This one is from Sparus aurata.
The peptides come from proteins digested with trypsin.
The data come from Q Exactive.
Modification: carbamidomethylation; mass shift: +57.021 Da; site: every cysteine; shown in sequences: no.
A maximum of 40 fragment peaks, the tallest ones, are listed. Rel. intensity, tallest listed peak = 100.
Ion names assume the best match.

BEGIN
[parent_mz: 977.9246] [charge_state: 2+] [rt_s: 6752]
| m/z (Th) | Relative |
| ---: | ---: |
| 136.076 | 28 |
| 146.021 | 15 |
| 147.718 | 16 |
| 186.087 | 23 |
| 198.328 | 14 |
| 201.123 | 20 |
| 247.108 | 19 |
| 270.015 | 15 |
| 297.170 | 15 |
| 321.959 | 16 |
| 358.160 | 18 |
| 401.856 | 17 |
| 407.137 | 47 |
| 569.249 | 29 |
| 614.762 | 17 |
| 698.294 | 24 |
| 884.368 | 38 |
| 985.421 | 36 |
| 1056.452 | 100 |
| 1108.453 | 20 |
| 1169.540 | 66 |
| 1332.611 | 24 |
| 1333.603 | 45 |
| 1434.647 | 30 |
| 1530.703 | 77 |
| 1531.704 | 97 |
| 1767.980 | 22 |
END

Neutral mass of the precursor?
Neutral mass: 1953.835 Da; formula: (m/z − 1.00728) × 2.

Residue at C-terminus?
That is arginine (R).

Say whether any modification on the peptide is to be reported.
No reportable modification.

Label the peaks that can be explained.
136.08 [Y immonium] | 247.11 [b2-18] | 407.14 [b3-18] | 569.25 [y4] | 698.29 [y5] | 884.37 [y6] | 985.42 [y7] | 1056.45 [y8] | 1169.54 [y9] | 1332.61 [y10] | 1530.70 [y12] | 1531.70 [y12 13C]

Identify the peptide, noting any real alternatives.
YTCPTYIATWEFSCR
Probability: 99%

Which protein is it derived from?
Inosine-uridine preferring nucleoside hydrolase-like (LOC115576895, A0A671UFI0), residues 341 to 355.

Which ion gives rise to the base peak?
mz=1056.452; ion=y8; description=the last 8 residues (ATWEFSCR), charge 1+

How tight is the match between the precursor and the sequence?
The calculated m/z comes out at 977.9268, for an error of -2.2 ppm.

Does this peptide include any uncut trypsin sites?
Zero missed sites.